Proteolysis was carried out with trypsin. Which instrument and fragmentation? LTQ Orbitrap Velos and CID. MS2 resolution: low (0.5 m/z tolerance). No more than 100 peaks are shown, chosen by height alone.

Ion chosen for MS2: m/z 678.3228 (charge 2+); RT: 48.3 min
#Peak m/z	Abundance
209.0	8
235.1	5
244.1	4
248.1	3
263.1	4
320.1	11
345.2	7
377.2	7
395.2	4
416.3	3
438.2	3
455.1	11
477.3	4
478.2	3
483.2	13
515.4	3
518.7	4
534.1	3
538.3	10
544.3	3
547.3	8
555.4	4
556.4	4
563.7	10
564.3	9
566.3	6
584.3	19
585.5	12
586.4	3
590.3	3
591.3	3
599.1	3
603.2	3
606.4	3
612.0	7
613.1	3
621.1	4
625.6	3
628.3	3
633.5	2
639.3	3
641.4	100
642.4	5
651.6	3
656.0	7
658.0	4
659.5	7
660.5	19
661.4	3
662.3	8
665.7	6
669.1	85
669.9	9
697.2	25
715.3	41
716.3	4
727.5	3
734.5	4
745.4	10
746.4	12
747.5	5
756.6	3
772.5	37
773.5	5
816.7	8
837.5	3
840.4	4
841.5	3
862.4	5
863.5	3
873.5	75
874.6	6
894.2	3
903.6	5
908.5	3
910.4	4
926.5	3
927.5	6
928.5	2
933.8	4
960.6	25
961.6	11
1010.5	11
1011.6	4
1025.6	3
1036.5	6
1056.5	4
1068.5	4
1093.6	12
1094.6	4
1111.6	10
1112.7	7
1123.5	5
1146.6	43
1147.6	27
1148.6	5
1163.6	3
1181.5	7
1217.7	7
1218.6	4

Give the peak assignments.
y3+ +QIR 416.3, y4+ +Q 544.3, y5+ +P 641.4, y6+ +M 772.5, y7+ +T 873.5, y8+ +Y 1036.5, y9+ +G 1093.6, y9++ 547.3, b2+ +DF 263.1, b3+ +G 320.1, b4+ +Y 483.2, b5+ +T 584.3, b6+ +M 715.3, b9+ +PQQ 1068.5, b10+ +I 1181.5, y9-H2O++ 538.3, b5-H2O+ 566.3, b6-H2O+ 697.2, b10-H2O+ 1163.6, a2+ 235.1, a4+ 455.1, prec-H2O++ 669.1, y5+ iso1 642.4, b6+ iso1 716.3, y6+ iso1 773.5, y7+ iso1 874.6, y9+ iso1 1094.6

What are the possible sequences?
DFGYTMPQQIR
Certainty: high, 99%

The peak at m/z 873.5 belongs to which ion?
The peak at m/z 873.5 is assigned to y7+, which represents the last 7 residues (TMPQQIR), charge 1+.